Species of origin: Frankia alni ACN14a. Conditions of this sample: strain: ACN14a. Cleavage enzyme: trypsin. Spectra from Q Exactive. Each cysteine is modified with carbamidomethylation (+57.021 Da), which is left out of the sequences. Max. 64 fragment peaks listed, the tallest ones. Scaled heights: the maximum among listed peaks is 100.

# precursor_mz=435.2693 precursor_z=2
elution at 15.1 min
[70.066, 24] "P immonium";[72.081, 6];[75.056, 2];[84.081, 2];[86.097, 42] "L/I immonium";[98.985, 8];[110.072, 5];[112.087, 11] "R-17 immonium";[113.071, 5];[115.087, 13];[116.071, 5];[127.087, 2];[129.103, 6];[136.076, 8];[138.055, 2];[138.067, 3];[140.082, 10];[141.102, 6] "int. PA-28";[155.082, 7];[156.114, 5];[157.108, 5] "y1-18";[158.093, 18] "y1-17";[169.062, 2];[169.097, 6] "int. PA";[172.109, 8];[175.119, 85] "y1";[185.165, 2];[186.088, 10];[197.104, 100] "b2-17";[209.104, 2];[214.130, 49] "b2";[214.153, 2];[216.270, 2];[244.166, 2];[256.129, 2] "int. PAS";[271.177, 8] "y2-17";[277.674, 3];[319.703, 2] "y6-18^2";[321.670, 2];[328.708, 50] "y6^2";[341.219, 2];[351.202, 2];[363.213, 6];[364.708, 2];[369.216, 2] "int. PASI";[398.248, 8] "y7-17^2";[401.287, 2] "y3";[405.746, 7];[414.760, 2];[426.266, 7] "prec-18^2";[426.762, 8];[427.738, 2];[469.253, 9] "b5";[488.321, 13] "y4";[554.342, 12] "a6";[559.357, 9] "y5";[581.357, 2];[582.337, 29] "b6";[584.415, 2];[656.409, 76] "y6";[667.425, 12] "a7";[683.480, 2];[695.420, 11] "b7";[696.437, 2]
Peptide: GRPASIIR (confident)
Modified residues: none
Monoisotopic mass: 868.5243 Da
Mass error: -0.3 ppm
Matched intensity: 79%
Backbone bonds with an ion: 6 of 7
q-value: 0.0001
Protein's organism: Frankia alni
Neutral mass: 868.524 Da